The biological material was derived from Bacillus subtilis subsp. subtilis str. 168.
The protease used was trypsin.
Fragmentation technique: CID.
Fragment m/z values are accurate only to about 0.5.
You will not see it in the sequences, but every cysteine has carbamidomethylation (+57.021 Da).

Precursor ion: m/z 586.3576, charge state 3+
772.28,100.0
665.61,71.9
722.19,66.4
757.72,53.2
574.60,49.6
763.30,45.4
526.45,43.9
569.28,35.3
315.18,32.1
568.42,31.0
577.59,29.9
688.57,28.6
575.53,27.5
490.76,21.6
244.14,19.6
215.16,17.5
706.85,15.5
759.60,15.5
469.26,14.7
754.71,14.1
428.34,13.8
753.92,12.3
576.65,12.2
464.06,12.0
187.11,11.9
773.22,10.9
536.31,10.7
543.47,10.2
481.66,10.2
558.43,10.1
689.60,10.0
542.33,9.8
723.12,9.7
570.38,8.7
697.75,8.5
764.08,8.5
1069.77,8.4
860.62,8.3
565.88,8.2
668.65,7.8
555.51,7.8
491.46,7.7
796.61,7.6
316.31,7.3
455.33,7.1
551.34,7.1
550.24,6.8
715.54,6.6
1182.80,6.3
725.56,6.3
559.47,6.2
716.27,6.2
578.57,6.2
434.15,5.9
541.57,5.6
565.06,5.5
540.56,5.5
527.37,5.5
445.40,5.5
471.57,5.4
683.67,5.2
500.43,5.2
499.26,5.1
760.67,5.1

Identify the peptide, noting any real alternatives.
{"TLIGGIIGATTALFLAPK": 0.99}

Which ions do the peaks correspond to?
244.14 -> y2 | 315.18 -> y3 | 428.34 -> y4 | 688.57 -> y6 | 759.60 -> y7 | 860.62 -> y8 | 481.66 -> y9 2+ | 715.54 -> y15 2+ | 772.28 -> y16 2+ | 215.16 -> b2 | 555.51 -> b6 | 668.65 -> b7 | 725.56 -> b8 | 796.61 -> b9 | 1069.77 -> b12 | 1182.80 -> b13 | 665.61 -> b14 2+ | 722.19 -> b15 2+ | 757.72 -> b16 2+ | 558.43 -> y5-NH3 | 490.76 -> b11-H2O 2+ | 526.45 -> b12-H2O 2+ | 187.11 -> a2 | 689.60 -> y6 13C | 760.67 -> y7 13C

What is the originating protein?
Uncharacterized protein YtxH (ytxH, P40780), residues 15 to 32.

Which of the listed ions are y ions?
y2, y3, y4, y6, y7, y8, y9, y15 and y16.

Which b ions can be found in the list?
b2, b6, b7, b8, b9, b12, b13, b14, b15 and b16.